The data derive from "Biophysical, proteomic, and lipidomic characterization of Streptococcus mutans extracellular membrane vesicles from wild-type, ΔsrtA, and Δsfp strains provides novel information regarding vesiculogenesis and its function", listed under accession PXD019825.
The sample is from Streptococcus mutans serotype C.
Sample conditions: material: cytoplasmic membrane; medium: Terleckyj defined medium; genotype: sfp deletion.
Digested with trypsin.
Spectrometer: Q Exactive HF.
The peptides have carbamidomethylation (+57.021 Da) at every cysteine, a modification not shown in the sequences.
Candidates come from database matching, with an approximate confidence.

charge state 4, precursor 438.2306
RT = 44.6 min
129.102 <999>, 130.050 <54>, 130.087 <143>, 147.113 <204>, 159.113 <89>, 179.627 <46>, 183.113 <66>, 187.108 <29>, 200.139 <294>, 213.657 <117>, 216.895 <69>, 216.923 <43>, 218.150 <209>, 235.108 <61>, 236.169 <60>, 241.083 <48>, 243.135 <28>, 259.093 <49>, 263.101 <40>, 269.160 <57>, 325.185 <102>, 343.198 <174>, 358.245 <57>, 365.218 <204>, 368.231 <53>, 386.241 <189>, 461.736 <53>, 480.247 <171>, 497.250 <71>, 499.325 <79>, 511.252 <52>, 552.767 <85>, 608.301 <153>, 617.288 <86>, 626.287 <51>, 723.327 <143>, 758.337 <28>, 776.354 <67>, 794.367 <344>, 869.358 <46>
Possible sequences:
1) AKSVLEEAKADGADFAK (0.99)
PTMs: none; Formula: C76H124N20O27; Calculated monoisotopic mass: 1748.8945 Da; Protein match: Foldase protein PrsA (prsA, Q8CVC6); Precursor neutral mass: 1748.893 Da; Residues the ladder does not order: A1-K2, S3-V4, G12-A13
Assignments:
129.102 <999> [y1-H2O], 130.050 <54> [?], 130.087 <143> [y1-NH3], 147.113 <204> [y1], 159.113 <89> [int(SV-CO)], 179.627 <46> [?], 183.113 <66> [y3++], 187.108 <29> [int(SV)], 200.139 <294> [b2], 213.657 <117> [?], 216.895 <69> [?], 216.923 <43> [?], 218.150 <209> [y2], 235.108 <61> [int(DF-CO)], 236.169 <60> [?], 241.083 <48> [int(EE-H2O)], 243.135 <28> [int(LE)], 259.093 <49> [int(EE)], 263.101 <40> [int(DF)], 269.160 <57> [b3-H2O], 325.185 <102> [?], 343.198 <174> [b10+++], 358.245 <57> [a4], 365.218 <204> [y3], 368.231 <53> [b4-H2O], 386.241 <189> [b4], 461.736 <53> [y9++], 480.247 <171> [y4], 497.250 <71> [y10++], 499.325 <79> [b5], 511.252 <52> [?], 552.767 <85> [y11-H2O++], 608.301 <153> [y6], 617.288 <86> [y12-H2O++], 626.287 <51> [y12++], 723.327 <143> [y7], 758.337 <28> [?], 776.354 <67> [y8-H2O], 794.367 <344> [y8], 869.358 <46> [?]